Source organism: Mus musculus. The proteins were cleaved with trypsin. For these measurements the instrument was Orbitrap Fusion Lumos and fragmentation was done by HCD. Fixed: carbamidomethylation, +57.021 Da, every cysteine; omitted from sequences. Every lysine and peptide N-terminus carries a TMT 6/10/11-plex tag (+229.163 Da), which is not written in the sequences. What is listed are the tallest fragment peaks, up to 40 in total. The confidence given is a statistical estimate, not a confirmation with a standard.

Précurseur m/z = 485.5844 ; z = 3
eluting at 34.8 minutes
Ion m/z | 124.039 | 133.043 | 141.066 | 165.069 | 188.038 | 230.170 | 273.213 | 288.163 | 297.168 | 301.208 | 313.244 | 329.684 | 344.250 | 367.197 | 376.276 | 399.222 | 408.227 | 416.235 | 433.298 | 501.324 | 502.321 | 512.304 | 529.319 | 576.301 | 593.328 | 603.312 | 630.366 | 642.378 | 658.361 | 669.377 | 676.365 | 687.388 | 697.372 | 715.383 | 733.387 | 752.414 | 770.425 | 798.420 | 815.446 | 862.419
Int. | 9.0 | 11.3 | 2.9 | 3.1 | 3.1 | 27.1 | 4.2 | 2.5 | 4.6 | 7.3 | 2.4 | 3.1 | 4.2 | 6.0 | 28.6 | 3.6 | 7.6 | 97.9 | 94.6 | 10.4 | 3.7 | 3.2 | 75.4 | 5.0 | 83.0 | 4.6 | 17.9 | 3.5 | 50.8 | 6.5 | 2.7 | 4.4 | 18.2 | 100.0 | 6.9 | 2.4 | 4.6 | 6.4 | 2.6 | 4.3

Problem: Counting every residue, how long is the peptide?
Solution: Residues: 9.

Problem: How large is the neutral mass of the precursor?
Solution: 1453.731 Da = 3 × (m/z − 1.00728).

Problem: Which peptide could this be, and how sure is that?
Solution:
  ADLEGM[Oxidation]CGK | 99%

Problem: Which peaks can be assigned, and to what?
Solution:
376.276,y1
433.298,y2
593.328,y3
297.168,y3++
301.208,b1
416.235,b2
529.319,b3
658.361,b4
715.383,b5
862.419,b6
576.301,y3-NH3
676.365,y4-CH4SO
733.387,y5-CH4SO
697.372,b5-H2O
798.420,b6-CH4SO
273.213,a1
501.324,a3
630.366,a4
687.388,a5
133.043,Imm-C(cam)
230.170,whole tag